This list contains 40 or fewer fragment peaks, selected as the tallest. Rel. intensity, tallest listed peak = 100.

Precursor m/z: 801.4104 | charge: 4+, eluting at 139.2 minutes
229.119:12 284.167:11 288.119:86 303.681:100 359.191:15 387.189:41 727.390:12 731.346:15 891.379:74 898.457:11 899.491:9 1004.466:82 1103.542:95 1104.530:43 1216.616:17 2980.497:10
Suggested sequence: SAEVLSQIAQKLEQAGADFIVIC[+57.0215]TNTMHK
Confidence in the match: fairly confident
Mass error: -1.2 ppm | Bonds covered: 9 of 28 | From protein: Amino acid recemase (SMU_54, Q8DWJ1) | Neutral mass: 3201.612 Da | Order not fixed by the main ion series: S1-E3, L5-A9, Q10-F19, T24-M27, H28-K29
Ions assigned:
- y2, 284.167
- y6, 731.346
- y7, 891.379
- y8, 1004.466
- y9, 1103.542
- y10, 1216.616
- b3, 288.119
- b4, 387.189
- b9, 899.491
- a4, 359.191
- internal EV, 229.119

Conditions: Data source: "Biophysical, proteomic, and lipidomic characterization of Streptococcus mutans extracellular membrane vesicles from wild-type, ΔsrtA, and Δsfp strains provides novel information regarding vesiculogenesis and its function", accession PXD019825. The sample originates from Streptococcus mutans serotype C. Sample details: material: cytoplasmic membrane; medium: Terleckyj defined medium; genotype: wild type. Protease for the digest: trypsin. Instrument used: Q Exactive HF.